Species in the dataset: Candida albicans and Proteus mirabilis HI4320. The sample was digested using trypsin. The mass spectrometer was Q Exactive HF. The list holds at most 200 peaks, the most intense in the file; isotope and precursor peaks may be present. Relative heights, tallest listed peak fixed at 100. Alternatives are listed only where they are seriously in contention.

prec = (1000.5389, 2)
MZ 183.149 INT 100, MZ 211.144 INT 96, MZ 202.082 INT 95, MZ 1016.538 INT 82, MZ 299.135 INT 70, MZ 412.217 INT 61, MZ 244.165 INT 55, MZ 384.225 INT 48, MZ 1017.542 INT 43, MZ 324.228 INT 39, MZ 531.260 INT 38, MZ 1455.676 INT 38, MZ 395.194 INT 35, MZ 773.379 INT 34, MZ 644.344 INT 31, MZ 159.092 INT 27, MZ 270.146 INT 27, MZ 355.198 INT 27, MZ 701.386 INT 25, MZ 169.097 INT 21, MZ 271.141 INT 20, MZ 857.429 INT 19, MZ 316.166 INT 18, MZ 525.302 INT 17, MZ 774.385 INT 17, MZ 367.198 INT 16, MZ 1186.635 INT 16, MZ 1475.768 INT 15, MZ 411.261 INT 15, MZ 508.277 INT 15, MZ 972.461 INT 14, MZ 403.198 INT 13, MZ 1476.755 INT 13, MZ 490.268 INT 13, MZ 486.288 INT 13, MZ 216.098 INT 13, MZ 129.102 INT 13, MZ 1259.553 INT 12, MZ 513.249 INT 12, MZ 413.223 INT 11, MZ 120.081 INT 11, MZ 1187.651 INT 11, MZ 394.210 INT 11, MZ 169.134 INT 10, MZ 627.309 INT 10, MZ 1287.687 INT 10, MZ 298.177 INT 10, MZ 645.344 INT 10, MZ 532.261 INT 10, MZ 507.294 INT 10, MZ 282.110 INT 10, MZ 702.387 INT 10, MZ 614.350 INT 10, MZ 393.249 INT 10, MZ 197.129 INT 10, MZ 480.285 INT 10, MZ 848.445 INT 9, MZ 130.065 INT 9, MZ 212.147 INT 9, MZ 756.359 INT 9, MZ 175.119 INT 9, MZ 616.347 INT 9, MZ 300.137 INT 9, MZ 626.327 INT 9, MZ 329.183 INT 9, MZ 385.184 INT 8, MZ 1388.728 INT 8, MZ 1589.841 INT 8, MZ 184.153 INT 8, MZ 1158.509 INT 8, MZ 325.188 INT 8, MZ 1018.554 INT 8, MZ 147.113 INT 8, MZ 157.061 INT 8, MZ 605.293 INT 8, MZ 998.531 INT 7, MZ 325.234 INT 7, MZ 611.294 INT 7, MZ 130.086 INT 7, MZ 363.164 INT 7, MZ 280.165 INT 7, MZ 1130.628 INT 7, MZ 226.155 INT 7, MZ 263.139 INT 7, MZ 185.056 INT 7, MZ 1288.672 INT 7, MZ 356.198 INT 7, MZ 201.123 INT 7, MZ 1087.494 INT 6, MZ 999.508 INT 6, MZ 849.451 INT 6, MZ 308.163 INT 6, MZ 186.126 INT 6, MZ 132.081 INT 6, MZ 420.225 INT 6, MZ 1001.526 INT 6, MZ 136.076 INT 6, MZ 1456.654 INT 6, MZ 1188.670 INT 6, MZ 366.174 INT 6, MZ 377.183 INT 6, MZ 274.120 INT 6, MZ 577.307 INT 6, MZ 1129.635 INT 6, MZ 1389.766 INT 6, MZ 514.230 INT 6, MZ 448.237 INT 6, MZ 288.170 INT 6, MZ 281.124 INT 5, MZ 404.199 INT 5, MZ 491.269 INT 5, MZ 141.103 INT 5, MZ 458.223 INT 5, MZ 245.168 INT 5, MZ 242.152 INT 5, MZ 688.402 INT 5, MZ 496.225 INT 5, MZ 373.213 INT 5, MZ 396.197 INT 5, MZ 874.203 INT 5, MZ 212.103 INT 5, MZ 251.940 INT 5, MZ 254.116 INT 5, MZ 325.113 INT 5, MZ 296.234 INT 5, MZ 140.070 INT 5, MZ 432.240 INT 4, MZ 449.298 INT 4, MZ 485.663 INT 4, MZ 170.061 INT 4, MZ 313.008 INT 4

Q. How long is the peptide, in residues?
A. Residues: 19.

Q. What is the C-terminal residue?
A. Lysine [K].

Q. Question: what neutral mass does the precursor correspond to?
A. A neutral mass of 1999.063 Da follows from (m/z − 1.00728) × 2.

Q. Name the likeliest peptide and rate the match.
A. SNPLLSTTGLPAFSQIEPK (secure, 99%)

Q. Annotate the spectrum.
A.
* 183.149 = PL-CO internal
* 211.144 = PL internal
* 202.082 = b2
* 1016.538 = y9
* 299.135 = b3
* 412.217 = b4
* 244.165 = y2
* 384.225 = a4
* 1017.542 = y9+i
* 324.228 = PLL internal
* 395.194 = b4-NH3
* 644.344 = y12²⁺
* 355.198 = y3-H2O
* 701.386 = y6
* 169.097 = PA internal
* 271.141 = a3
* 316.166 = PAF internal
* 525.302 = b5
* 1186.635 = y11
* 1475.768 = y14
* 411.261 = PLLS internal
* 508.277 = b5-NH3
* 403.198 = PAFS internal
* 486.288 = y4
* 216.098 = SQ internal
* 129.102 = y1-H2O
* 413.223 = b4+i
* 120.081 = F immonium
* 394.210 = b4-H2O
* 1287.687 = y12
* 507.294 = b5-H2O
* 282.110 = b3-NH3
* 702.387 = y6+i
* 614.350 = y5
* 848.445 = y7
* 212.147 = PL internal+i
* 300.137 = b3+i
* 329.183 = SQI internal
* 1388.728 = y13
* 184.153 = PL-CO internal+i
* 325.188 = NPL internal
* 1018.554 = y9+2i
* 147.113 = y1
* 998.531 = y9-H2O
* 325.234 = PLL internal+i
* 130.086 = y1-NH3
* 363.164 = FSQ internal
* 226.155 = y2-H2O
* 185.056 = b2-NH3
* 356.198 = y3-H2O+i
* 201.123 = LS internal
* 849.451 = y7+i
* 1129.635 = y10
* 281.124 = b3-H2O
* 404.199 = PAFS internal+i
* 141.103 = PA-CO internal
* 458.223 = SQIE internal
* 245.168 = y2+i
* 242.152 = QI internal
* 373.213 = y3
* 396.197 = b4-NH3+i
* 212.103 = NP internal

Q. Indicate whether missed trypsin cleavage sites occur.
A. No missed sites.

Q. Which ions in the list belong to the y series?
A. y1, y2, y3, y4, y5, y6, y7, y9, y10, y11, y12, y13 and y14.